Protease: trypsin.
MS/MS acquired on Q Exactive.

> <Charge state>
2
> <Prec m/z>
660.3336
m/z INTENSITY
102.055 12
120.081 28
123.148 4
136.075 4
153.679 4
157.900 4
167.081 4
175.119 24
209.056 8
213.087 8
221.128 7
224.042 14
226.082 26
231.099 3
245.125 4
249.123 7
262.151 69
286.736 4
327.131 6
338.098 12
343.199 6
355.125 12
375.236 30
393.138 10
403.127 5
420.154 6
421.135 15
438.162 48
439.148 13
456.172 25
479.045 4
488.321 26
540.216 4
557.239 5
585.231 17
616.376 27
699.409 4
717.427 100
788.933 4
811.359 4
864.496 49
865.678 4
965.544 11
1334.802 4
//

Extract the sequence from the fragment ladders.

Since the precursor at m/z 660.3336 has charge 2+, its neutral mass is 1318.653 Da.

y ions, from the C-terminus, starting at water plus a proton (19.018):
y1 175.119: +156.101 = R
y2 262.151: +87.032 = S
y3 375.236: +113.085 = L/I
y4 488.321: +113.085 = L/I
y5 616.376: +128.055 = Q
y6 717.427: +101.051 = T
y7 864.496: +147.069 = F
y8 965.544: +101.048 = T
End of the y ladder to MH+: 354.12 = an unresolved gap

Series: b; read from: N-terminus; start: a proton (1.007):
b(n) 226.082: +225.075 = an unresolved gap
b(n) 355.125: +129.043 = E
b(n) 456.172: +101.047 = T

These steps get as far as [225.075]ETFTQLLSR, leaving the gaps open. Read L as L or I.

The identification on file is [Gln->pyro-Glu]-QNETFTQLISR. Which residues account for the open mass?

[Gln->pyro-Glu]-QN weighs 225.075, for the gap of 225.075.
The peptide's calculated mass is 1318.652 Da.

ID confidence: 99%
Peak annotations:
102.055,immonium E
120.081,immonium F
175.119,y1
209.056,b2-NH3
213.087,internal-ET-H2O
221.128,internal-TF-CO
226.082,b2
231.099,internal-ET
245.125,y2-NH3
249.123,internal-TF
262.151,y2
327.131,a3
338.098,b3-NH3
343.199,internal-TQL
355.125,b3
375.236,y3
438.162,b4-H2O
439.148,b4-NH3
456.172,b4
488.321,y4
585.231,b5-H2O
616.376,y5
699.409,y6-H2O
717.427,y6
864.496,y7
965.544,y8